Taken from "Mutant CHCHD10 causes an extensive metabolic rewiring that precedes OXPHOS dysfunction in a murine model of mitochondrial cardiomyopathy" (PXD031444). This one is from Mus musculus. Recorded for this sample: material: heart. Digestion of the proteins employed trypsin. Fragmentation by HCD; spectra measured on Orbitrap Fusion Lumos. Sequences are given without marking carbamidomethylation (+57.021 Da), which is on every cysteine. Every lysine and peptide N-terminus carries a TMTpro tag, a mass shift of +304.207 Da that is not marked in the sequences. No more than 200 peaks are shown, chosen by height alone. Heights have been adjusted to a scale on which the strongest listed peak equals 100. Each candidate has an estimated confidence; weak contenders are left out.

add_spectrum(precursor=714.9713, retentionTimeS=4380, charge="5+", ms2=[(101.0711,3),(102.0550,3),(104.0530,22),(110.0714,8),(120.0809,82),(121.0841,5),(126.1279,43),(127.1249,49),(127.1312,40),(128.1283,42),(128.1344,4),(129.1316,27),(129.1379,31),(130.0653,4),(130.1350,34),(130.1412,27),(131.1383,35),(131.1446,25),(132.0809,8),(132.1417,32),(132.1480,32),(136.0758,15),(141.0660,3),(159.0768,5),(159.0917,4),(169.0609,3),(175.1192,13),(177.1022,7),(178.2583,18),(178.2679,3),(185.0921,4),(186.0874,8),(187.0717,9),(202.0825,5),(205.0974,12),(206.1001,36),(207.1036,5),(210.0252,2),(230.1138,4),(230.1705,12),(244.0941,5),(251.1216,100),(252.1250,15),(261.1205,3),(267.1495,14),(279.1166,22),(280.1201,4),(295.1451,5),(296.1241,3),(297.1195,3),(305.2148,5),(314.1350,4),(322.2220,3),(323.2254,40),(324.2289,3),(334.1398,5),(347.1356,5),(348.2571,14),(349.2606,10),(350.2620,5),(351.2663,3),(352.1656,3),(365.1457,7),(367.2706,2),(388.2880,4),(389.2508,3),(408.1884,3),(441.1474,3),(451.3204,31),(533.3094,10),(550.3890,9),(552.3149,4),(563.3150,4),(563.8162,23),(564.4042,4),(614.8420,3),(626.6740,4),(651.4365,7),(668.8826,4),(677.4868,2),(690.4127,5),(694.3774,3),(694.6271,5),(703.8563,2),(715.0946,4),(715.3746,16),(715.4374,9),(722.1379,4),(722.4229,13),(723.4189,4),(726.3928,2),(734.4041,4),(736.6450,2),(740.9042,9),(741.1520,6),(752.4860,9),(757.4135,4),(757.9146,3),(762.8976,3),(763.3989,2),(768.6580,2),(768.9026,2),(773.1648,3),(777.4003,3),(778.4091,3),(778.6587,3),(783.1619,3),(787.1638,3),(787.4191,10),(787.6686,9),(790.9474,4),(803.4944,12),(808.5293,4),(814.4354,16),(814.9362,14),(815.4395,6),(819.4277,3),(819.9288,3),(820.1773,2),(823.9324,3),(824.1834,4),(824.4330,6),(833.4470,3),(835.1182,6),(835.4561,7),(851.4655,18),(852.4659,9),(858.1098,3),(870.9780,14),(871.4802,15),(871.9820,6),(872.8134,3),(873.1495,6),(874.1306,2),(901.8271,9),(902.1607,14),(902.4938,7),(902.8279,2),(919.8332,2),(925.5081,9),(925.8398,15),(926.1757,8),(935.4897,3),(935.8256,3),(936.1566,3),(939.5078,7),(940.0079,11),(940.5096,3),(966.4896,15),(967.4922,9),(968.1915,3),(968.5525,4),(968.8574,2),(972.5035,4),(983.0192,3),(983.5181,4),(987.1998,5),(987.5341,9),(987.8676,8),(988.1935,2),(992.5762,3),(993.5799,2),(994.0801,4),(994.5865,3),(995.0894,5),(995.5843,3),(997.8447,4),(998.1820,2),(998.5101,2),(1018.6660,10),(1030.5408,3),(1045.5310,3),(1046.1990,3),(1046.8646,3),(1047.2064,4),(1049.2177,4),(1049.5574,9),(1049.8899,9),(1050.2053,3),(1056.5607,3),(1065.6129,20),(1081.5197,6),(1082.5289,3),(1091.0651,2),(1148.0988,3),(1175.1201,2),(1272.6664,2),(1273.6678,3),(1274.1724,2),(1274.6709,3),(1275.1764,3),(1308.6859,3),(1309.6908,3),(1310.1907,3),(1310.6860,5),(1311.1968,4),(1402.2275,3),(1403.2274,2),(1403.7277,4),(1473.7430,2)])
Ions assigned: 120.08 = imm F; 127.12 = tag reporter; 126.13 = tag reporter; 128.13 = tag reporter; 127.13 = tag reporter; 131.14 = tag reporter; 130.14 = tag reporter; 132.15 = tag reporter; 132.14 = tag reporter; 129.14 = tag reporter; 130.14 = tag reporter; 129.13 = tag reporter; 131.14 = tag reporter; 104.05 = imm M; 851.47 = y7; 814.44 = y11^2+; 136.08 = imm Y; 966.49 = y8; 871.48 = y12^2+ 13C; 870.98 = y12^2+; 814.94 = y11^2+ 13C; 175.12 = y1; 722.42 = y6; 940.01 = y13^2+ 13C; 787.42 = b4; 852.47 = y7 13C; 967.49 = y8 13C; 110.07 = imm H; 939.51 = y13^2+; 1081.52 = y9; 871.98 = y12^2+ 13C2; 815.44 = y11^2+ 13C2; 305.21 = tag ion; 334.14 = int FGE; 244.09 = int GEG; 121.08 = imm F 13C; 128.13 = tag reporter; 552.31 = y4; 757.41 = y10^2+; 983.52 = y14^2+ 13C; 626.67 = y13^3+; 389.25 = y3; 983.02 = y14^2+; 102.06 = imm E; 1082.53 = y9 13C; 940.51 = y13^2+ 13C2; 352.17 = int FFG; 1148.10 = y17-NH3^2+; 101.07 = imm Q; 1056.56 = y15^2+; 757.91 = y10^2+ 13C; 833.45 = y7-H2O; 1091.07 = y16-H2O^2+
ID: MFFGEGQASLSFSHLNKDDEGLYTLR
Match confidence: very high
Molecular formula: C148[13C]14H246N36[15N]4O48S | Calculated mass: 3569.8110 Da | Mass error: +2.6 ppm | Bonds covered: 14 of 25 | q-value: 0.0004 | Protein: Myomesin 2 (Myom2, Q14BI5) | Protein positions: 331-356 | Species: Mus musculus | Order not shown by the fragments: M1-G4, E5-S11, G21-L22, T24-L25